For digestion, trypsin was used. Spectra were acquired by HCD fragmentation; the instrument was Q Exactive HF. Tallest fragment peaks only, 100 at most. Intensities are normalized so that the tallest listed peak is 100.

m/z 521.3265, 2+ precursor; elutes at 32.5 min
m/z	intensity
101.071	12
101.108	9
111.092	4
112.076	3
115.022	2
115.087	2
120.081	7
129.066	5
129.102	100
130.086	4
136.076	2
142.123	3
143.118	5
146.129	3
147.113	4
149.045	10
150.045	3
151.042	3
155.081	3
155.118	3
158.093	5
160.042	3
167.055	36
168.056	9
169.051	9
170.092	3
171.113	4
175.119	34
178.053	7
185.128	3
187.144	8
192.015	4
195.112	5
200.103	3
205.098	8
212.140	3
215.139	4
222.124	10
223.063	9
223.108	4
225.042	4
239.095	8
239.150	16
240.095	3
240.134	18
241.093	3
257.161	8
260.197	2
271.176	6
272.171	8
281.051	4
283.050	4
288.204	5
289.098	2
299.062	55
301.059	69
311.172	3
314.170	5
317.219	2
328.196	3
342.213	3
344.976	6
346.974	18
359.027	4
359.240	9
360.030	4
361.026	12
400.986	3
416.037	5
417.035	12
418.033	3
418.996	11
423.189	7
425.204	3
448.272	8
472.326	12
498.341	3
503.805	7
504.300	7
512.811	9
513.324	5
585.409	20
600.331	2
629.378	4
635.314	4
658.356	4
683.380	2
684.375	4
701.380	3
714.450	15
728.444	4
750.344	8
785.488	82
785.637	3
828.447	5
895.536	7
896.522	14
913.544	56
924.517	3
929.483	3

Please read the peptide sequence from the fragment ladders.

Converting the precursor at m/z 521.3265 (2+) to neutral mass gives 1040.638 Da.

Stepping through the y ions from the C-terminus, beginning from water plus a proton (19.018):
y1 175.119: +156.101 = R
y2 288.204: +113.085 = L/I
y3 359.240: +71.036 = A
y4 472.326: +113.086 = L/I
y5 585.409: +113.083 = L/I
y6 714.450: +129.041 = E
y7 785.488: +71.038 = A
y8 913.544: +128.056 = Q
Remainder from the last y ion to MH+: 128.10 = K

b ladder, starting at 1.007 for a proton, read from the N-terminus:
b2 257.161: +256.154 = tentatively K + Q, order unknown
b3 328.196: +71.035 = A

Calculated mass 1040.634 Da; matched peptide KQAELLAIR. Note that the steps do not separate L from I.

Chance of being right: 99%
Fragment ions: 101.071 imm Q, 101.108 a1, 158.093 y1-NH3, 175.119 y1, 239.150 b2-H2O, 240.134 b2-NH3, 257.161 b2, 271.176 y2-NH3, 288.204 y2, 311.172 b3-NH3, 314.170 int(AEL), 328.196 b3, 359.240 y3, 448.272 y8-H2O++, 472.326 y4, 512.811 parent-NH3++, 585.409 y5, 714.450 y6, 785.488 y7, 895.536 y8-H2O, 896.522 y8-NH3, 913.544 y8